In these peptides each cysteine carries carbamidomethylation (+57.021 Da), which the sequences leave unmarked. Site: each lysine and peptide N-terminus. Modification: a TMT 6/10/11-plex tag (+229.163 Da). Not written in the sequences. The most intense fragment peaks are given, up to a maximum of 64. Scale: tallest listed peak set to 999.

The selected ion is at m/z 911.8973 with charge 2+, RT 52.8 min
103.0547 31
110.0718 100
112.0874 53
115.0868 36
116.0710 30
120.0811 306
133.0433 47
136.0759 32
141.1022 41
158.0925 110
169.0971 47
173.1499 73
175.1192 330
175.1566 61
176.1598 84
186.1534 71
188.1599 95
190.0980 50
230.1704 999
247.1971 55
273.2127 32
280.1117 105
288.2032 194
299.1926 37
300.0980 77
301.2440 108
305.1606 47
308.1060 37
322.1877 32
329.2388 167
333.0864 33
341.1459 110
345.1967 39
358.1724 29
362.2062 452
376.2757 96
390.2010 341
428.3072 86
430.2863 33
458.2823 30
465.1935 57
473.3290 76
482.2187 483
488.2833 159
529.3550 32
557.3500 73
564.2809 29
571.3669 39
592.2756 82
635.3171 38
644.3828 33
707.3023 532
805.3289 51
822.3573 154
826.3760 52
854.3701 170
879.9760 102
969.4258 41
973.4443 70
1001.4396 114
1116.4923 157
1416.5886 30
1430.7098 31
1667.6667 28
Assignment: CW(ox)DFFPAGDCFR (prob. 90%)
Modified residues: oxidation on W2 | Monoisotopic mass: 1821.7806 Da | Backbone bonds with an ion: 8 of 11 | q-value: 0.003 | Residues the ladder does not order: P6-D9
Assignments:
175.1192  y1
322.1877  y2
482.2187  y3
822.3573  y7
969.4258  y8
1116.4923  y9
390.2010  b1
592.2756  b2
707.3023  b3
854.3701  b4
1001.4396  b5
158.0925  y1-NH3
305.1606  y2-NH3
465.1935  y3-NH3
805.3289  y7-NH3
362.2062  a1
564.2809  a2
826.3760  a4
973.4443  a5
141.1022  int(PA-CO)
169.0971  int(PA)
280.1117  int(CF-CO)
308.1060  int(CF)
333.0864  int(GDC)
341.1459  int(PAGD)
112.0874  R-NH3 immonium
120.0811  F immonium
133.0433  C(cam) immonium
230.1704  intact tag

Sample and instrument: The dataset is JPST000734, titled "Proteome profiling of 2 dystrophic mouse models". The analysed material came from Mus musculus. The sample: strain: C57BL/6 background; material: tibialis anterior muscle; health: mixed: healthy and Duchenne muscular dystrophy models; multiplexed genotypes: wild type, mdx, mdx52 (3 mice each); fraction: IEF fraction 26. The enzyme used for digestion was trypsin. Recorded with HCD fragmentation (instrument: Q Exactive).